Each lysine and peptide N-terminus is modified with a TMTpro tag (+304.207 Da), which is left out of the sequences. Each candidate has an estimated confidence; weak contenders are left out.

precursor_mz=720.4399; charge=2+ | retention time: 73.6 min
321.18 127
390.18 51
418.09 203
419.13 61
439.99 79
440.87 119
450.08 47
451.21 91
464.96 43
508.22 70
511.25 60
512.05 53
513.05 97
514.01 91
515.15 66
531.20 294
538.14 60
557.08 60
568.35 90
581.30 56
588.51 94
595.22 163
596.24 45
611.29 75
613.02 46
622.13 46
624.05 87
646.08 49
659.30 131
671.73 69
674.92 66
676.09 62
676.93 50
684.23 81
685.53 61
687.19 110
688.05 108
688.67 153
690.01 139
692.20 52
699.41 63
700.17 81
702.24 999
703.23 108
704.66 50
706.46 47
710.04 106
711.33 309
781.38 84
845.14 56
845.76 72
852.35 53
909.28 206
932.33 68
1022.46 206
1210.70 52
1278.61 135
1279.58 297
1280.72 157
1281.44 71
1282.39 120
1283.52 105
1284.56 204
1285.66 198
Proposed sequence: LLGAGESGK
Conf.: secure, 99%
Intensity explained: 28% | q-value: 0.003 | Neutral mass: 1438.865 Da
Matched peaks:
321.18 127 unknown
390.18 51 a1
418.09 203 b1
419.13 61 b1 13C
439.99 79 unknown
440.87 119 unknown
450.08 47 unknown
451.21 91 y1
464.96 43 unknown
508.22 70 y2
511.25 60 unknown
512.05 53 unknown
513.05 97 unknown
514.01 91 unknown
515.15 66 unknown
531.20 294 b2
538.14 60 unknown
557.08 60 unknown
568.35 90 unknown
581.30 56 unknown
588.51 94 unknown
595.22 163 y3
596.24 45 y3 13C
611.29 75 unknown
613.02 46 unknown
622.13 46 unknown
624.05 87 unknown
646.08 49 unknown
659.30 131 b4
671.73 69 unknown
674.92 66 unknown
676.09 62 unknown
676.93 50 unknown
684.23 81 unknown
685.53 61 unknown
687.19 110 unknown
688.05 108 unknown
688.67 153 unknown
690.01 139 unknown
692.20 52 unknown
699.41 63 unknown
700.17 81 unknown
702.24 999 unknown
703.23 108 unknown
704.66 50 unknown
706.46 47 unknown
710.04 106 unknown
711.33 309 p-H2O^2
781.38 84 y5
845.14 56 unknown
845.76 72 unknown
852.35 53 y6
909.28 206 y7
932.33 68 b7
1022.46 206 y8
1210.70 52 unknown
1278.61 135 unknown
1279.58 297 unknown
1280.72 157 unknown
1281.44 71 unknown
1282.39 120 unknown
1283.52 105 unknown
1284.56 204 unknown
1285.66 198 unknown

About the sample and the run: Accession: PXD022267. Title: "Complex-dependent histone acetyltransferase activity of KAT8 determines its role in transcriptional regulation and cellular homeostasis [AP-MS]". Sampled organism(s): Homo sapiens. Conditions of this sample: strain: THP-1; material: cells, anti-FLAG immunoprecipitate; treatment: anti-FLAG pull-down; mixed bait: parental, FLAG-KANSL2, FLAG-KANSL3, FLAG-KAT8. Proteins were subjected to digestion with trypsin. Run on Orbitrap Fusion Lumos, fragmented with CID. Fragment tolerance: 0.5 m/z.